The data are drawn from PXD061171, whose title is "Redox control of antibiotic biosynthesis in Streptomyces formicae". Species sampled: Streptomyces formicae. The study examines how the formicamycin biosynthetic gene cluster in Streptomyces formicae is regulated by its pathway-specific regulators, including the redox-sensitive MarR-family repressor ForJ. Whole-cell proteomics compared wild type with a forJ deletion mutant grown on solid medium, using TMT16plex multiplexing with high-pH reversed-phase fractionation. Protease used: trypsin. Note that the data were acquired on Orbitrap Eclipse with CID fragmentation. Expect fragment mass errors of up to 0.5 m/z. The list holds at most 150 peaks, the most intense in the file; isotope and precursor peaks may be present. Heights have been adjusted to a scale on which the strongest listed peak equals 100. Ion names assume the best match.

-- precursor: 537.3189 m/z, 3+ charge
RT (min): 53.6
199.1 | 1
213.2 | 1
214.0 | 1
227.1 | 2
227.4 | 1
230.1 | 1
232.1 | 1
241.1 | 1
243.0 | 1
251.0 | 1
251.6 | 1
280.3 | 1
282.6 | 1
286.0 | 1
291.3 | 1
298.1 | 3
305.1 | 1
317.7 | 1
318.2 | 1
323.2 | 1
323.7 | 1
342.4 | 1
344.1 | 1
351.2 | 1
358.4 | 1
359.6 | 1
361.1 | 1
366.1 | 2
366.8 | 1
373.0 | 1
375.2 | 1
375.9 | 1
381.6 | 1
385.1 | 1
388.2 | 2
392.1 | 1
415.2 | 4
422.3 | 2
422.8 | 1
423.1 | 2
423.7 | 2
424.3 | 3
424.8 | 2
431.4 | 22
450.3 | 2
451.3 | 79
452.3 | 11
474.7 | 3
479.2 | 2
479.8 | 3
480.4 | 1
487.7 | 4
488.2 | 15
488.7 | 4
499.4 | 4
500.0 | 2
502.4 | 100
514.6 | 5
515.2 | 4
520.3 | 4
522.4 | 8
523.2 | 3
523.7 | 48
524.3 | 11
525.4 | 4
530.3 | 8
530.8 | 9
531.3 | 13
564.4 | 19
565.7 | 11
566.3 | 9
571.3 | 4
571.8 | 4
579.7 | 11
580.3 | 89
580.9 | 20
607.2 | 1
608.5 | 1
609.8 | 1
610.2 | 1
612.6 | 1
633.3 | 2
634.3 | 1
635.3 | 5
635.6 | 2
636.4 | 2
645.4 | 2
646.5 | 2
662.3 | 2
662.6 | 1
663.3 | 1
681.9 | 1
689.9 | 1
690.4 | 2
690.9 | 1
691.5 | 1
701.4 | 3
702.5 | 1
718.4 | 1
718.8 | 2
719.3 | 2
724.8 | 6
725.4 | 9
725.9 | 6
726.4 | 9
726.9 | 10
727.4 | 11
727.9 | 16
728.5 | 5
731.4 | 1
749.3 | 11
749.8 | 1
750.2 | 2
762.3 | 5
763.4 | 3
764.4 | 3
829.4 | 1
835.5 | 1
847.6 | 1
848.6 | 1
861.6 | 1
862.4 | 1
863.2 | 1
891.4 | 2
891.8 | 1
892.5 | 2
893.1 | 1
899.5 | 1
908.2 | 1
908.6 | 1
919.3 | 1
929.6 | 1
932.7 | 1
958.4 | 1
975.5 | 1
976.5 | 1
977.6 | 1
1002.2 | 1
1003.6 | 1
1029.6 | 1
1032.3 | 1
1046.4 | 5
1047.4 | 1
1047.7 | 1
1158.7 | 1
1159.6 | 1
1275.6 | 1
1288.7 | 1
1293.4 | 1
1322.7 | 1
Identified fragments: 451.3 is y1+, 564.4 is y2+, 635.3 is y3+, 431.4 is y5++, 474.7 is y6++, 662.3 is b4+, 749.3 is b5+, 488.2 is b7++, 1046.4 is b8+, 523.7 is b8++, 580.3 is b9++, 530.3 is b3-H2O+, 366.1 is b5-H2O++, 479.2 is b7-H2O++, 571.3 is b9-H2O++, 520.3 is a3+, 452.3 is y1+ isotope, 1047.4 is b8+ isotope
Match: [+304.2071]-SGVNSPEAIK[+304.2071]
Chance of being right: 99%
Also possible: none found
Modifications: a TMTpro tag on the N-terminus and a TMTpro tag on K10; Calculated mass: 1608.9332 Da; Precursor mass error: +1.0 ppm; Intensity explained: 45%; Bonds covered: 5 of 9; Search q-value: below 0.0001; From protein: Sugar ABC transporter, sugar-binding protein (KY5_1999c, A0A291Q6B2); Location: 228-237; Organism: Streptomyces formicae; Neutral mass: 1608.935 Da; Order taken from the database: S1-N4, P6-E7